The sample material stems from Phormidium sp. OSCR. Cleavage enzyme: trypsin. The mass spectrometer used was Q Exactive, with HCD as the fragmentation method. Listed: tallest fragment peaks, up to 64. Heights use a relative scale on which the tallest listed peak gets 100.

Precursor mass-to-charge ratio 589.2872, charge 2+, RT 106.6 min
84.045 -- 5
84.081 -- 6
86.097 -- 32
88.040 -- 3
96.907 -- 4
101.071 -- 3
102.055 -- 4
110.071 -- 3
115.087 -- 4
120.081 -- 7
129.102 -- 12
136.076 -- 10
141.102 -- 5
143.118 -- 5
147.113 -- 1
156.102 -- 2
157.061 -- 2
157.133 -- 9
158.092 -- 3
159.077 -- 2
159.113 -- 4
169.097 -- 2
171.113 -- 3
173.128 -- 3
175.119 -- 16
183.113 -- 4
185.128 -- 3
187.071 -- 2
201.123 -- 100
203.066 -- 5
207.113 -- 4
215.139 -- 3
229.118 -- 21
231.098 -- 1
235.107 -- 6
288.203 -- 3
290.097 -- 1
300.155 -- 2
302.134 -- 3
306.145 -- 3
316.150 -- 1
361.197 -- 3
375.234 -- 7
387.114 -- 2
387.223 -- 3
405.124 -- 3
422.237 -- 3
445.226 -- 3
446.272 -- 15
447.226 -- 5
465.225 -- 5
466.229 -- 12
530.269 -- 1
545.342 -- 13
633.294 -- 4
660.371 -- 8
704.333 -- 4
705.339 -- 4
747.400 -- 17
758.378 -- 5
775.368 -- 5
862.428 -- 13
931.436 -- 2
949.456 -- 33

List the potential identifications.
DLSDSDVASLR (prob. 99%)

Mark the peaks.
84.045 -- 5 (?)
84.081 -- 6 (?)
86.097 -- 32 (Imm-L/I)
88.040 -- 3 (a(1))
96.907 -- 4 (?)
101.071 -- 3 (?)
102.055 -- 4 (?)
110.071 -- 3 (?)
115.087 -- 4 (?)
120.081 -- 7 (?)
129.102 -- 12 (?)
136.076 -- 10 (?)
141.102 -- 5 (?)
143.118 -- 5 (int. VA-CO)
147.113 -- 1 (?)
156.102 -- 2 (?)
157.061 -- 2 (?)
157.133 -- 9 (?)
158.092 -- 3 (y(1)-NH3)
159.077 -- 2 (int. AS)
159.113 -- 4 (?)
169.097 -- 2 (?)
171.113 -- 3 (int. VA)
173.128 -- 3 (?)
175.119 -- 16 (y(1))
183.113 -- 4 (?)
185.128 -- 3 (?)
187.071 -- 2 (?)
201.123 -- 100 (a(2))
203.066 -- 5 (int. SD)
207.113 -- 4 (?)
215.139 -- 3 (?)
229.118 -- 21 (b(2))
231.098 -- 1 (?)
235.107 -- 6 (?)
288.203 -- 3 (y(2))
290.097 -- 1 (int. SDS)
300.155 -- 2 (?)
302.134 -- 3 (int. SDV)
306.145 -- 3 (?)
316.150 -- 1 (b(3))
361.197 -- 3 (?)
375.234 -- 7 (y(3))
387.114 -- 2 (?)
387.223 -- 3 (?)
405.124 -- 3 (int. SDSD)
422.237 -- 3 (?)
445.226 -- 3 (?)
446.272 -- 15 (y(4))
447.226 -- 5 (?)
465.225 -- 5 (?)
466.229 -- 12 (y(9)-H2O++)
530.269 -- 1 (?)
545.342 -- 13 (y(5))
633.294 -- 4 (?)
660.371 -- 8 (y(6))
704.333 -- 4 (?)
705.339 -- 4 (?)
747.400 -- 17 (y(7))
758.378 -- 5 (?)
775.368 -- 5 (?)
862.428 -- 13 (y(8))
931.436 -- 2 (?)
949.456 -- 33 (y(9))

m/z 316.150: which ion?
m/z 316.150 is identified as b(3), representing the first 3 residues (DLS), charge 1+.

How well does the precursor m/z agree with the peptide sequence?
Calculation gives m/z 589.2884, hence an error of -2.0 ppm.

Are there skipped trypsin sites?
No, none.

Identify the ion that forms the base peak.
That's a(2) at m/z 201.123, in other words the first 2 residues (DL), charge 1+, minus CO.